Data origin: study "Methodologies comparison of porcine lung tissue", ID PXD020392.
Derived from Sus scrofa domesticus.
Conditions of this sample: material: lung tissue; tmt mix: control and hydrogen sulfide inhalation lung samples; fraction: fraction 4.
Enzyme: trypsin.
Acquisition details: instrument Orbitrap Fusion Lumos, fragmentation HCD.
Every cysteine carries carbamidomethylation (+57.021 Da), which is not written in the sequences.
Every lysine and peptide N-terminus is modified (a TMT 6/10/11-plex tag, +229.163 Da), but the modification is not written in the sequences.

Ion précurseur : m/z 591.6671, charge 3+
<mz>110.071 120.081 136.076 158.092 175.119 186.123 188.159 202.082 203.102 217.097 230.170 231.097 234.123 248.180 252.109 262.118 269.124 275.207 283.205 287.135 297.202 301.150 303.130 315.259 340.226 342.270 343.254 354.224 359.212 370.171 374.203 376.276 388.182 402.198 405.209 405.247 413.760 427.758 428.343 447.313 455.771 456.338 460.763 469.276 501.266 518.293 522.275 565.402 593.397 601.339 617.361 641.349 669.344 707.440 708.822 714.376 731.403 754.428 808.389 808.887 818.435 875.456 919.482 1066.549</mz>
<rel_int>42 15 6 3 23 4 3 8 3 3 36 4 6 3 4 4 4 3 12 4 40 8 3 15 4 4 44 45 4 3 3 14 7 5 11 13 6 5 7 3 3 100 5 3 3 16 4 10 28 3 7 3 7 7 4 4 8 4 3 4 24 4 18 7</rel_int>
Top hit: ILHNFTSNVITER (very strong, 99%)
Modifications: only the fixed ones
Intensity explained: 81%
Bonds covered: 11 of 12
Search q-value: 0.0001
Protein: Cytochrome P450 4V2 (CYP4V2, A0A0B8RTT2)
Position in protein: 259-271
Order taken from the database: T11-E12
Fragment ions: {"b2": 456.338, "b4²⁺": 354.224, "b1": 343.254, "immonium H": 110.071, "b3²⁺": 297.202, "tag ion": 230.170, "b3": 593.397, "y7": 818.435, "y1": 175.119, "y8": 919.482, "y4": 518.293, "a1": 315.259, "immonium F": 120.081, "y3": 405.209, "a3": 565.402, "int SN": 202.082, "int SNV": 301.150, "y6": 731.403, "b4": 707.440, "y5": 617.361, "y3-NH3": 388.182, "a2": 428.343, "y9": 1066.549, "int NF-CO": 234.123, "b5²⁺": 427.758, "int TSNV": 402.198, "int HN": 252.109, "y2-NH3": 287.135, "int TE": 231.097, "y6-NH3": 714.376, "int NF": 262.118, "y1-NH3": 158.092, "b6-H2O²⁺": 469.276, "y4-NH3": 501.266, "int TE-CO": 203.102, "int TSN": 303.130}